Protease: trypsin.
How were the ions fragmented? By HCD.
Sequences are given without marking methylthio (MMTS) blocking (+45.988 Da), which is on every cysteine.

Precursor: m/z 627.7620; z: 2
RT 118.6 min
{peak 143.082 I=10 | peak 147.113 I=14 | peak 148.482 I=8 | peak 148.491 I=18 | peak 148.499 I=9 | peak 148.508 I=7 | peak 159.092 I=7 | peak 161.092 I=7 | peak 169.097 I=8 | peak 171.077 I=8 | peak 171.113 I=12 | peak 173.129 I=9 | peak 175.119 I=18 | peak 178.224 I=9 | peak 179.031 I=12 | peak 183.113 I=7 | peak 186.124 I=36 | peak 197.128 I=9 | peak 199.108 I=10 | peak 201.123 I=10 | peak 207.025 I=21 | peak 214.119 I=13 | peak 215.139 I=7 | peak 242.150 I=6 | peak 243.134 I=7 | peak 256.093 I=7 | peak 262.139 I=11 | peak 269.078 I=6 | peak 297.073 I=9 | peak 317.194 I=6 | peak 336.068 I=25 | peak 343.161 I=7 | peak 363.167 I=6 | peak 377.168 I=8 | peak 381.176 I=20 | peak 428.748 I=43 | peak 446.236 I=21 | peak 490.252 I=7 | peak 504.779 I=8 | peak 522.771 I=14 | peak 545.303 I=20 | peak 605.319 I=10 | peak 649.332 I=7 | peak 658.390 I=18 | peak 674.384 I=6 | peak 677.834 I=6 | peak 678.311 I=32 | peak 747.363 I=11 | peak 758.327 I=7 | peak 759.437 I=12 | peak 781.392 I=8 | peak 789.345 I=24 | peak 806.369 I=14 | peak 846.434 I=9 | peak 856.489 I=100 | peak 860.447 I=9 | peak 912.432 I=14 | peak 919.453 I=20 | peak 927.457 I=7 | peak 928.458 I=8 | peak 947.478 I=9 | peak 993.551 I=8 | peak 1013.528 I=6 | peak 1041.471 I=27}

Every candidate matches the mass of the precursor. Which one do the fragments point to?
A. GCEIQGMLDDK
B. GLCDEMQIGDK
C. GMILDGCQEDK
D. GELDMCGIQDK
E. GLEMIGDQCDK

Answer: A, GCEIQGMLDDK. How many b and y ions match? 9 for A, 3 for B, 2 for C, 2 for D and 3 for E.

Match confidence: 99%
Fragment assignments: 678.311 y6; 336.068 b3; 789.345 y7-NH3; 207.025 b2; 919.453 y8; 806.369 y7; 147.113 y1; 179.031 a2; 262.139 y2; 377.168 y3; 490.252 y4
Looks chimeric with: NVEMFMNIEK [z=2] - 214.119 b2; 343.161 b3; 781.392 y6; 912.432 y7; 1041.471 y8